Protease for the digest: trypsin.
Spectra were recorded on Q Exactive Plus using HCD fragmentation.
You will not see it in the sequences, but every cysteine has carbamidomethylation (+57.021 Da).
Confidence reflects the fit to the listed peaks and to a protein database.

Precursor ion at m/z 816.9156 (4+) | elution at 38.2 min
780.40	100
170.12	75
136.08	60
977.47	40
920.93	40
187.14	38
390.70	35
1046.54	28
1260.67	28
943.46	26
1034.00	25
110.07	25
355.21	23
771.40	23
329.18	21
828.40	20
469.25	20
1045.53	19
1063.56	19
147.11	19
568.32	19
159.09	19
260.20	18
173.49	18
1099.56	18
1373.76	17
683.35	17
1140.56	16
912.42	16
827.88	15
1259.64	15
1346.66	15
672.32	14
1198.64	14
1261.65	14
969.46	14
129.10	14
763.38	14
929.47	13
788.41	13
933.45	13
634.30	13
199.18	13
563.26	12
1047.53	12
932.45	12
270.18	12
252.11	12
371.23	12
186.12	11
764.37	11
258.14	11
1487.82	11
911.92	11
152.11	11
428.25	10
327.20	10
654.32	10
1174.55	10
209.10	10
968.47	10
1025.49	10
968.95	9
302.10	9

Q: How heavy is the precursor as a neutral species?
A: In daltons, 3263.633, from (m/z − 1.00728) × 4.

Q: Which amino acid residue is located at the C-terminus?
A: Lysine (K)

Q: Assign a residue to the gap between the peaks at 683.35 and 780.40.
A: The gap equals 97.05 and corresponds to proline (P), which has a residue mass of 97.05.

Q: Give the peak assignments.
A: 780.40 y7; 136.08 imm(Y); 977.47 y17^2+; 920.93 y16^2+; 390.70 y7^2+; 943.46 y8; 1034.00 y18^2+; 110.07 imm(H); 355.21 y3; 771.40 b8; 329.18 int(K(hib)N); 469.25 y4; 147.11 y1; 568.32 y5; 159.09 imm(W); 1099.56 b10; 683.35 y6; 1140.56 y20^2+; 912.42 y16-NH3^2+; 827.88 y15^2+; 672.32 b7; 1198.64 b11; 969.46 y17-NH3^2+ isotope; 129.10 y1-H2O; 763.38 y7-NH3; 634.30 int(PDVNHA); 563.26 int(PDVNH); 270.18 b3; 252.11 int(NH); 371.23 b4; 258.14 int(GVT); 911.92 y16-H2O^2+; 428.25 int(VK(hib)N); 327.20 int(NVI); 209.10 int(HA); 968.47 y17-H2O^2+; 1025.49 y18-NH3^2+; 968.95 y17-NH3^2+; 302.10 int(ADD)

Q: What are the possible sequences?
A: LGVTADDVK(hib)NVIIWGNHSSTQYPDVNHAK
Conf.: 90%
Not ruled out: -

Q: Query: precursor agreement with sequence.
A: The error is +3.7 ppm relative to the theoretical m/z of 816.9126.